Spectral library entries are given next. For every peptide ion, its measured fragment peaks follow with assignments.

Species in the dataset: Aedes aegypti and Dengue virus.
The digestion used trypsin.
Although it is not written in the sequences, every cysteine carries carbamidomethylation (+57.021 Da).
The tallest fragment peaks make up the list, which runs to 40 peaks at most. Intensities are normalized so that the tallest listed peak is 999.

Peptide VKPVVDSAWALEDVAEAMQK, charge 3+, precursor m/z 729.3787
mz=159.0913 int=999 (immonium W) / mz=169.1334 int=212 (int PV-28) / mz=173.1282 int=325 / mz=175.1189 int=153 / mz=197.1278 int=196 (int PV)
mz=199.1801 int=376 / mz=201.0863 int=150 (int AE) / mz=201.1231 int=454 / mz=227.1750 int=297 / mz=228.1702 int=159 (b2)
mz=233.1310 int=178 / mz=258.1448 int=241 (y2-17) / mz=272.1236 int=171 (int AEA) / mz=275.1706 int=220 (y2) / mz=296.1956 int=167 (int PVV)
mz=406.2116 int=295 (y3) / mz=411.2238 int=292 (int PVVD) / mz=469.2657 int=157 / mz=477.2487 int=417 (y4) / mz=569.2930 int=176 (int PVVDSA)
mz=606.2894 int=335 (y5) / mz=613.3660 int=573 / mz=650.2958 int=285 / mz=677.3275 int=850 (y6) / mz=755.3666 int=145
mz=776.3948 int=277 (y7) / mz=796.4554 int=269 (b8) / mz=808.3487 int=177 / mz=815.4246 int=307 / mz=826.4094 int=204
mz=891.4203 int=603 (y8) / mz=928.5083 int=229 / mz=931.4533 int=146 (y17(2+)) / mz=982.5292 int=241 (b9) / mz=1013.4114 int=189
mz=1020.4648 int=464 (y9) / mz=1053.5726 int=429 (b10) / mz=1133.5381 int=224 (y10) / mz=1144.5846 int=378 / mz=1204.5814 int=163 (y11)
Match confidence: firm, 99%

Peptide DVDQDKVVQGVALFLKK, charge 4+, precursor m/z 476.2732
mz=133.0604 int=66 / mz=136.0755 int=43 / mz=142.0857 int=136 / mz=143.1174 int=318 / mz=147.1123 int=117 (y1)
mz=157.1326 int=48 / mz=169.0963 int=85 / mz=175.1188 int=70 / mz=185.1280 int=40 / mz=187.1071 int=999 (a2)
mz=197.1276 int=52 / mz=214.1542 int=295 / mz=215.1016 int=134 (b2) / mz=228.1335 int=45 (int GVA) / mz=233.1638 int=84
mz=242.1491 int=357 / mz=242.1849 int=68 / mz=244.0916 int=70 / mz=261.1591 int=62 / mz=275.1743 int=72
mz=275.2065 int=154 (y2) / mz=306.2147 int=49 / mz=332.1955 int=106 (int ALF) / mz=388.2905 int=87 (y3) / mz=459.2323 int=60
mz=488.2870 int=47 / mz=493.8040 int=38 (y9-17(2+)) / mz=535.3594 int=181 (y4) / mz=568.2703 int=49 / mz=586.2816 int=101
mz=611.4214 int=563 / mz=648.4412 int=125 (y5) / mz=651.3439 int=91 / mz=685.3503 int=81 / mz=710.4899 int=235
mz=719.4790 int=281 (y6) / mz=781.5260 int=131 / mz=800.3781 int=57 (b7) / mz=870.4222 int=57 / mz=875.5678 int=144 (y8)
Match confidence: firm, 99%

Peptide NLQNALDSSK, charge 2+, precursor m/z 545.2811
mz=84.0447 int=292 (immonium Q-17) / mz=84.0810 int=830 (immonium K-17) / mz=86.0967 int=999 (immonium L/I) / mz=87.0557 int=105 (a1) / mz=88.0395 int=247 (immonium D)
mz=101.0711 int=212 (immonium Q) / mz=102.0549 int=218 / mz=110.0712 int=797 / mz=120.0807 int=300 / mz=129.0656 int=89
mz=129.1019 int=872 (y1-18) / mz=130.0648 int=146 / mz=130.0860 int=200 (y1-17) / mz=136.0751 int=201 / mz=141.1021 int=99
mz=143.0811 int=193 / mz=143.1176 int=364 / mz=147.1123 int=316 (y1) / mz=155.1173 int=112 / mz=159.0912 int=90
mz=171.0759 int=188 / mz=175.1185 int=312 / mz=183.1126 int=145 / mz=188.1022 int=199 / mz=200.1385 int=517 (a2)
mz=217.1328 int=125 / mz=228.1331 int=124 (b2) / mz=321.1771 int=106 (y3) / mz=428.2446 int=150 / mz=436.1987 int=119 (y4)
mz=483.2876 int=130 / mz=549.2852 int=95 (y5) / mz=611.3599 int=114 / mz=620.3206 int=95 (y6) / mz=734.3668 int=236 (y7)
mz=845.3975 int=171 (y8-17) / mz=855.4789 int=89 / mz=862.4246 int=103 (y8) / mz=873.4943 int=235 / mz=875.5125 int=113
Match confidence: firm, 99%

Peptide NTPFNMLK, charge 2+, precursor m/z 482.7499
mz=70.0657 int=651 (immonium P) / mz=71.0860 int=117 / mz=74.0607 int=439 (immonium T) / mz=84.0449 int=118 / mz=84.0812 int=308 (immonium K-17)
mz=86.0969 int=712 (immonium L/I) / mz=87.0556 int=242 (a1) / mz=89.0601 int=260 / mz=91.0544 int=595 / mz=95.0859 int=228
mz=97.0651 int=235 / mz=104.0532 int=116 (immonium M) / mz=109.1013 int=215 / mz=113.0596 int=178 / mz=120.0809 int=597 (immonium F)
mz=123.0805 int=520 / mz=129.0659 int=331 / mz=129.1023 int=430 (y1-18) / mz=130.0862 int=297 (y1-17) / mz=133.0857 int=257
mz=136.0751 int=198 / mz=143.0815 int=666 / mz=147.1124 int=417 (y1) / mz=170.0961 int=844 / mz=171.0763 int=751
mz=188.1026 int=999 (a2) / mz=216.0976 int=427 (b2) / mz=217.1343 int=238 / mz=227.1997 int=204 / mz=260.1964 int=228 (y2)
mz=262.1181 int=116 (int FN) / mz=359.0278 int=224 / mz=359.1705 int=900 (int PFN) / mz=375.2034 int=228 (y6(2+)) / mz=462.2147 int=230
mz=490.2088 int=393 (int PFNM) / mz=505.2791 int=323 (y4) / mz=603.2878 int=115 / mz=652.3451 int=399 (y5) / mz=749.3997 int=759 (y6)
Match confidence: firm, 99%

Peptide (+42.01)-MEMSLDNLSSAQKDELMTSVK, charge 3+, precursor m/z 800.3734
mz=173.1281 int=162 (int SL-28) / mz=174.0581 int=935 (b1) / mz=185.0916 int=141 / mz=201.1230 int=161 (int SL) / mz=230.0771 int=227 (int DN)
mz=233.0951 int=189 (int MT) / mz=234.1130 int=138 / mz=244.1650 int=353 / mz=246.1805 int=145 (y2) / mz=262.1075 int=165
mz=303.1003 int=999 (b2) / mz=312.0999 int=166 / mz=313.1188 int=142 / mz=330.1111 int=253 / mz=331.1285 int=336
mz=333.2135 int=220 (y3) / mz=343.1626 int=189 (int LDN) / mz=402.1644 int=458 / mz=420.1766 int=279 / mz=434.2602 int=281 (y4)
mz=503.1616 int=172 (b4-18) / mz=565.3009 int=193 (y5) / mz=712.3580 int=170 (y13(2+)) / mz=712.8593 int=175 (y13(2+) M+1) / mz=825.9196 int=219 (y15(2+))
mz=883.4343 int=362 (y16(2+)) / mz=922.4550 int=277 (y8) / mz=925.5303 int=148 / mz=939.9753 int=193 (y17(2+)) / mz=948.4653 int=256
mz=949.4678 int=413 / mz=983.4907 int=422 (y18(2+)) / mz=1049.0166 int=131 (y19(2+)) / mz=1049.5135 int=317 (y19(2+) M+1) / mz=1050.5271 int=499
mz=1153.5519 int=210 / mz=1178.6077 int=153 (y10) / mz=1249.6469 int=154 (y11) / mz=1336.6722 int=185 (y12) / mz=1423.7102 int=393 (y13)
Match confidence: firm, 99%